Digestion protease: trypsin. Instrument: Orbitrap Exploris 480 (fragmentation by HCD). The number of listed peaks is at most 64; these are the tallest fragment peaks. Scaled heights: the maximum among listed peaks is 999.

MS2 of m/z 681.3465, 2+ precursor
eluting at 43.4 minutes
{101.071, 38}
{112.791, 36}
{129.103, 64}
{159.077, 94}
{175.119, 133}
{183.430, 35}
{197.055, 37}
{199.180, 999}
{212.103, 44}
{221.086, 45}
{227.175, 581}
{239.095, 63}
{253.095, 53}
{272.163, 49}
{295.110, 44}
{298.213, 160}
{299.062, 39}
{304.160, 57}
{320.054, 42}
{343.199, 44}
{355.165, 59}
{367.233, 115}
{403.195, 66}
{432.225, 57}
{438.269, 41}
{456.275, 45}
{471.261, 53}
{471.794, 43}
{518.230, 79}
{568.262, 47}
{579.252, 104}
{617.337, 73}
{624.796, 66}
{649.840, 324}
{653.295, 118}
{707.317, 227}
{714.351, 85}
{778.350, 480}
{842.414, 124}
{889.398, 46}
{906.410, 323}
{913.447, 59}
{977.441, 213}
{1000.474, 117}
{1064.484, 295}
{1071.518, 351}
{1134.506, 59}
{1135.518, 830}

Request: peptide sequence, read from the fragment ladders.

Charge 2+ and m/z 681.3465 put the neutral mass of the precursor at 1360.678 Da.

y series (read from the C-terminus; start 19.018, water plus a proton):
y1 175.119: +156.101 = R
y2 304.160: +129.041 = E
y3 432.225: +128.065 = Q
y4 579.252: +147.027 = M(+15.99)
y5 707.317: +128.065 = Q
y6 778.350: +71.033 = A
y7 906.410: +128.060 = Q
y8 977.441: +71.031 = A
y9 1064.484: +87.043 = S
y10 1135.518: +71.034 = A
Delta (MH+ - last y): 226.17 = a mass that would fit L/I + L/I

We read the b series from the N-terminus, starting from a proton (1.007):
b2 227.175: +226.168 = a mass that would fit L/I + L/I
b3 298.213: +71.038 = A
b5 456.275: +158.062 = possibly A + S, or G + T (order not shown)

What the steps support is (226.168 Da)ASAQAQM(+15.99)QER; they leave the rest open.

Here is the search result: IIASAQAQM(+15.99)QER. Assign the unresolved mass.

226.168: II, 226.168 by calculation
Peptide mass: 1360.677 Da (calculated).

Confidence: firm, 99%
Ions assigned: {"199.180": "a2", "1135.518": "y10", "227.175": "b2", "778.350": "y6", "1071.518": "y10-CH4SO", "906.410": "y7", "1064.484": "y9", "707.317": "y5", "977.441": "y8", "298.213": "b3", "175.119": "y1", "842.414": "y7-CH4SO", "1000.474": "y9-CH4SO", "367.233": "b4-H2O", "579.252": "y4", "159.077": "int. AS", "714.351": "y6-CH4SO", "624.796": "y11 2+", "913.447": "b9-NH3", "304.160": "y2", "432.225": "y3", "272.163": "int. IAS", "568.262": "y10 2+", "889.398": "y7-NH3", "456.275": "b5", "343.199": "int. IASA", "438.269": "b5-H2O", "101.071": "imm Q"}